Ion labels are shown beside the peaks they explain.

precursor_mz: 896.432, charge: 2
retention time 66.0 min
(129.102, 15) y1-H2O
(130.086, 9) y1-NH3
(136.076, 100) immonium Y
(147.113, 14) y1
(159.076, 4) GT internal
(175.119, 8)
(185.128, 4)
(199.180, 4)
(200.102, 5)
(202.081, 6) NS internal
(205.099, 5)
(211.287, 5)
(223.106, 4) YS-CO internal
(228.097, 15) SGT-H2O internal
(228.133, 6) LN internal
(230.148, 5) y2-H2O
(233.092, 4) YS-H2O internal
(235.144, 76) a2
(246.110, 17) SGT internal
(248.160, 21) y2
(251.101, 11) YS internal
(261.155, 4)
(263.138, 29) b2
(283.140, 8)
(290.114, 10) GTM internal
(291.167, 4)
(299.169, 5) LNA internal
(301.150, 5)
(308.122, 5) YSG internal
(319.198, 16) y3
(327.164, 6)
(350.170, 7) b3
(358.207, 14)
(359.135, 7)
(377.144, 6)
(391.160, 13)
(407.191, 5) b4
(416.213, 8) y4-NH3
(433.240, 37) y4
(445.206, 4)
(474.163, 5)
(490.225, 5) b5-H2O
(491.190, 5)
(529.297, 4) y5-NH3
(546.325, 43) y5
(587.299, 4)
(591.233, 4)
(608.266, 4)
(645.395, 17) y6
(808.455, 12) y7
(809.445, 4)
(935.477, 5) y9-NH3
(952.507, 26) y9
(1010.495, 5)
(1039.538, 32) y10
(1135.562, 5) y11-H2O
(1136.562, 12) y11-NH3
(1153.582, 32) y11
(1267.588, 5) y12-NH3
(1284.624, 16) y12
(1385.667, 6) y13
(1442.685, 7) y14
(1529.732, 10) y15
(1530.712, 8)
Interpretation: VYSGTMNSGSYVLNATK - almost certain
PTMs: none
Chemical formula: C77H122N20O27S
Calculated mass: 1790.8509 Da
Cleavages seen: 14 of 16
Observed mass: 1790.849 Da
Residues whose order the peaks leave open: V1-Y2, G9-S10

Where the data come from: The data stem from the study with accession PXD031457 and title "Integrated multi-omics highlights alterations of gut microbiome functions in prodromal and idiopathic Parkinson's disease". Experimental condition: organism: human gut metagenome; material: feces. Protein cleavage by trypsin. Which instrument? Q Exactive HF.